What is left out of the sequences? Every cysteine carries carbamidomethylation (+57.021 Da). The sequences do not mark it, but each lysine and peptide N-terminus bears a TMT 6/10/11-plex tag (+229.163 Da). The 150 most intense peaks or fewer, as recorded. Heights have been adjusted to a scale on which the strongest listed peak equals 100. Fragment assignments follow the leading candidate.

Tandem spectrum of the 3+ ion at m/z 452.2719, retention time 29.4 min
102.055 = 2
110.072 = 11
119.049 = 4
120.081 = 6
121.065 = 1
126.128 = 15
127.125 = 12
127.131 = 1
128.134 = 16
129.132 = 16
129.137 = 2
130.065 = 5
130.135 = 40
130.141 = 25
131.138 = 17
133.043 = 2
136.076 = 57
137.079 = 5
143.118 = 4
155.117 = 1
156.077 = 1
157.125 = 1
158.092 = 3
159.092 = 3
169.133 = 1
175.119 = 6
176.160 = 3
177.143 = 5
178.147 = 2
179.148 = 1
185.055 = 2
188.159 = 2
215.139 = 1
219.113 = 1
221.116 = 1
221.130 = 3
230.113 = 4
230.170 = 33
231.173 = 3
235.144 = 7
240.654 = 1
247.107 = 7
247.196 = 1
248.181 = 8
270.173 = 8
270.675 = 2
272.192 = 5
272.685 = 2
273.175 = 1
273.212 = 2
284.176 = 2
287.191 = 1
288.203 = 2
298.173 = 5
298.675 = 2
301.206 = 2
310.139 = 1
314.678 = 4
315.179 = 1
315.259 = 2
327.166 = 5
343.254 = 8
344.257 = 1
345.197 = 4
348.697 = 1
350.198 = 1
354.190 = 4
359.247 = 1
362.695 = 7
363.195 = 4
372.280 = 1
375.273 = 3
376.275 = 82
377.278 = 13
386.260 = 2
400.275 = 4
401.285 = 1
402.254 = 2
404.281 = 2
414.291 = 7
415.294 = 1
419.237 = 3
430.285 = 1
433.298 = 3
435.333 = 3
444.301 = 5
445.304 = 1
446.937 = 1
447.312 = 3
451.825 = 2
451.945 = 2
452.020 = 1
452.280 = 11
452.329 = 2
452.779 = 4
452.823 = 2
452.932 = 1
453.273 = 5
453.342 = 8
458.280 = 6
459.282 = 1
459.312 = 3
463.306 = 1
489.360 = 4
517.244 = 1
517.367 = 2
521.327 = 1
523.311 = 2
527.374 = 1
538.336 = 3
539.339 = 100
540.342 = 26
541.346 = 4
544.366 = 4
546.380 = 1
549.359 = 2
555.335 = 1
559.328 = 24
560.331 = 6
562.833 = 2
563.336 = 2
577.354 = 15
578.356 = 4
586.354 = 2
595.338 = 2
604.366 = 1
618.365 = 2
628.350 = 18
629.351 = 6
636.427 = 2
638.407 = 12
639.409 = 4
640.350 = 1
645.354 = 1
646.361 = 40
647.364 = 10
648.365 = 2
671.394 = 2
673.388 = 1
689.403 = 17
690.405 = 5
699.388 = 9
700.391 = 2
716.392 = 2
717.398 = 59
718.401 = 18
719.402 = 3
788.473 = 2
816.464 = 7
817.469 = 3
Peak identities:
- y1 +K, 376.275
- y2 +Y, 539.339
- y2^2, 270.173
- y3 +V, 638.407
- b1 +L, 343.254
- b2 +T, 444.301
- b3 +D, 559.328
- b4 +S, 646.361
- b5 +A, 717.398
- b6 +V, 816.464
- y1-17, 359.247
- y2-18, 521.327
- b4-18, 628.350
- b5-18, 699.388
- a1, 315.259
- a4, 618.365
- a5, 689.403
- a6, 788.473
- Y immonium, 136.076
- whole tag, 230.170
- tag reporter, 126.128
- tag reporter, 127.125
- tag reporter, 127.131
- tag reporter, 128.134
- tag reporter, 129.132
- tag reporter, 129.137
- tag reporter, 130.135
- tag reporter, 130.141
- tag reporter, 131.138
- Y immonium M+1, 137.079
- whole tag M+1, 231.173
- y2^2 M+1, 270.675
- b1 M+1, 344.257
- y1 M+1, 377.278
- b2 M+1, 445.304
- y2 M+1, 540.342
- y2 M+2, 541.346
- b3 M+1, 560.331
- b4-18 M+1, 629.351
- y3 M+1, 639.409
- b4 M+1, 647.364
- b4 M+2, 648.365
- a5 M+1, 690.405
- b5-18 M+1, 700.391
- b5 M+1, 718.401
- b5 M+2, 719.402
- b6 M+1, 817.469
Candidate: LTDSAVYK 0.99
Modifications: only the fixed ones
Elemental formula: C56[13C]8H105N11[15N]2O18
Calculated monoisotopic mass: 1353.7910 Da
Bonds covered: 7 of 7
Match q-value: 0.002
Observed mass: 1353.794 Da

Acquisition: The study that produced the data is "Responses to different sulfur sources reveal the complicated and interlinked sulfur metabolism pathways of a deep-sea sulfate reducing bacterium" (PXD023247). Sample source (organism): Oceanidesulfovibrio marinus. The sample: run type: fraction series; strain: CS1; material: cells. Digestion protease: trypsin. Instrument: Q Exactive Plus; fragmentation: HCD.